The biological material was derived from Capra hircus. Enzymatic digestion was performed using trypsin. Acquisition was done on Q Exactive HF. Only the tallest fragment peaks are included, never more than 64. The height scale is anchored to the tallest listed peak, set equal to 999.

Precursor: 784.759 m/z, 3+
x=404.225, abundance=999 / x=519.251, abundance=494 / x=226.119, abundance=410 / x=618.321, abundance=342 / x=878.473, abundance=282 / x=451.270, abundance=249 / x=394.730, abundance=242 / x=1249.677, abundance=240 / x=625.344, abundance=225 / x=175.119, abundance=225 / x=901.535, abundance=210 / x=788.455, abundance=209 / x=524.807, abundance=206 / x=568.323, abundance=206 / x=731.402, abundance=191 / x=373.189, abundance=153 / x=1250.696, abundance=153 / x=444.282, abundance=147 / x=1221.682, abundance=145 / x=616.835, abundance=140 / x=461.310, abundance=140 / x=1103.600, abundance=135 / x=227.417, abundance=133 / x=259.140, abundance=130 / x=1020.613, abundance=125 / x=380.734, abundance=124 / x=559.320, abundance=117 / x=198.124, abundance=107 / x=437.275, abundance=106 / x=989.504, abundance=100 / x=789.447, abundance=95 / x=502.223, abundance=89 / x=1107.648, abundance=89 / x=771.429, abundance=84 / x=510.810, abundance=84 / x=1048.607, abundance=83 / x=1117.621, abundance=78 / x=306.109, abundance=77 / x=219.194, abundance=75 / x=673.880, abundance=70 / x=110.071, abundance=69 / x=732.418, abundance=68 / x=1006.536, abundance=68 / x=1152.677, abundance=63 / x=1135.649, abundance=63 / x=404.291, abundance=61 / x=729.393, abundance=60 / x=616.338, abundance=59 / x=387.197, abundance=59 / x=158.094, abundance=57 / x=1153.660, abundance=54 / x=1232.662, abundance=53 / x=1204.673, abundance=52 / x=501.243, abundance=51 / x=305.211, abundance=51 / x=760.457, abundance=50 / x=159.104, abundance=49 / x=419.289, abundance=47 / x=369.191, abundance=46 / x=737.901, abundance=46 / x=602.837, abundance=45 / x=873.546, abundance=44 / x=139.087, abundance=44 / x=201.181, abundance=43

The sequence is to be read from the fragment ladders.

Converting the precursor at m/z 784.759 (3+) to neutral mass gives 2351.255 Da.

y series read C-terminus first; origin at water plus a proton (19.018):
y1 175.119: +156.101 = R
y(n) 404.225: +229.106 = a gap consistent with Q + T
y(n) 519.251: +115.026 = D
y(n) 618.321: +99.070 = V
y(n) 731.402: +113.081 = L/I
y(n) 878.473: +147.071 = F
y(n) 1006.536: +128.063 = Q
Gap between the last y ion and the whole peptide (MH+): 1345.73 = a gap of unknown composition

Reading the b ions from the N-terminus, with a proton (1.007) as the start:
b1 461.310: +460.303 = R with the terminal +304.21
b(n) 788.455: +327.145 = a gap of unknown composition
b(n) 901.535: +113.080 = L/I
b(n) 1048.607: +147.072 = F
b(n) 1135.649: +87.042 = S
b(n) 1249.677: +114.028 = N

The complement of y 1006.536 lies 97.06 from b 1249.677: P

From these steps alone: [+304.2054]-R[gap 327.145]LFSNPQFLVD[gap 229.106]R. Mass does not tell L from I, so L stands for either.

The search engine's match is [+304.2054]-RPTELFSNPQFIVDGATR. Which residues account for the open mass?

327.145 = PTE (calculated 327.143)
229.106 = GAT (calculated 229.106)
Calculated mass 2351.254 Da; observed 2351.255 Da.

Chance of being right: 0.99
Identified fragments:
- 175.119: y1
- 404.225: y4
- 519.251: y5
- 618.321: y6
- 731.402: y7
- 878.473: y8
- 1006.536: y9
- 461.310: b1
- 788.455: b4
- 394.730: b4 2+
- 901.535: b5
- 451.270: b5 2+
- 1048.607: b6
- 524.807: b6 2+
- 1135.649: b7
- 568.323: b7 2+
- 1249.677: b8
- 625.344: b8 2+
- 673.880: b9 2+
- 737.901: b10 2+
- 158.094: y1-NH3
- 259.140: y2-NH3
- 387.197: y4-NH3
- 501.243: y5-H2O
- 502.223: y5-NH3
- 989.504: y9-NH3
- 771.429: b4-NH3
- 1117.621: b7-H2O
- 559.320: b7-H2O 2+
- 1232.662: b8-NH3
- 616.338: b8-H2O 2+
- 616.835: b8-NH3 2+
- 729.393: b10-NH3 2+
- 760.457: a4
- 873.546: a5
- 1020.613: a6
- 1107.648: a7
- 1221.682: a8
- 198.124: int. PQ-CO
- 226.119: int. PQ
- 373.189: int. PQF
- 305.211: cleaved tag